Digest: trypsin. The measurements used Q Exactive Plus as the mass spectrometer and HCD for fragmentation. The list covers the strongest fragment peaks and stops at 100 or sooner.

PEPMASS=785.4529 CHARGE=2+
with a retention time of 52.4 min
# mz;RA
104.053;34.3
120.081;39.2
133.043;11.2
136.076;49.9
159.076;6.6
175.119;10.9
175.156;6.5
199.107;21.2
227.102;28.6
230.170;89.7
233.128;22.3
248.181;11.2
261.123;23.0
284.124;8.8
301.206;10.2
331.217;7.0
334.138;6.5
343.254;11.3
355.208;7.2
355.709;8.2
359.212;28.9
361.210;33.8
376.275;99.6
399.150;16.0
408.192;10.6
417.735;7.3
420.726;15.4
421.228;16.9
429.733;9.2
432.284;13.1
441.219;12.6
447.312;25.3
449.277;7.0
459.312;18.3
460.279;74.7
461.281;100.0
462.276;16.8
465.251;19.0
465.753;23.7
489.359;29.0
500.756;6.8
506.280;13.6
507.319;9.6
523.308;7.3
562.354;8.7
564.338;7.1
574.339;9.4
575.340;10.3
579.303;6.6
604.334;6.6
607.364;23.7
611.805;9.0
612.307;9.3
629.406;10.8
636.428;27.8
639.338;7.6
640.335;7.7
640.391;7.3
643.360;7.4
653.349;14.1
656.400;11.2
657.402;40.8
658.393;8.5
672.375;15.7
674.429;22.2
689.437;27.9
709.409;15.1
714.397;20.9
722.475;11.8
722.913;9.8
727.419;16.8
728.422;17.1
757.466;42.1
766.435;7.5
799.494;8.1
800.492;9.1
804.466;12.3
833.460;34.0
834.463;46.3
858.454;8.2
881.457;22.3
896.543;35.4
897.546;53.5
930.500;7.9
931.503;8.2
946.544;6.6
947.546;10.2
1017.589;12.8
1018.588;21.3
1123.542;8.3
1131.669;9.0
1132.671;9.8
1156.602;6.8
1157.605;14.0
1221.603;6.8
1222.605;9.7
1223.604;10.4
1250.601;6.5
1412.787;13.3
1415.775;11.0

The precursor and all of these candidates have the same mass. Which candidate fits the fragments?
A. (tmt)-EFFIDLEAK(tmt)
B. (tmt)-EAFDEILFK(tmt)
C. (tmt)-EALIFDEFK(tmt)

Option A: (tmt)-EFFIDLEAK(tmt). b and y ions with a match: 9 for A, 3 for B and 2 for C.

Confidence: very strong, 99%
Annotated peaks:
m/z 120.081: F immonium
m/z 230.170: cleaved tag
m/z 331.217: a1
m/z 359.212: b1
m/z 376.275: y1
m/z 447.312: y2
m/z 506.280: b2
m/z 653.349: b3
m/z 689.437: y4
m/z 766.435: b4
m/z 804.466: y5
m/z 881.457: b5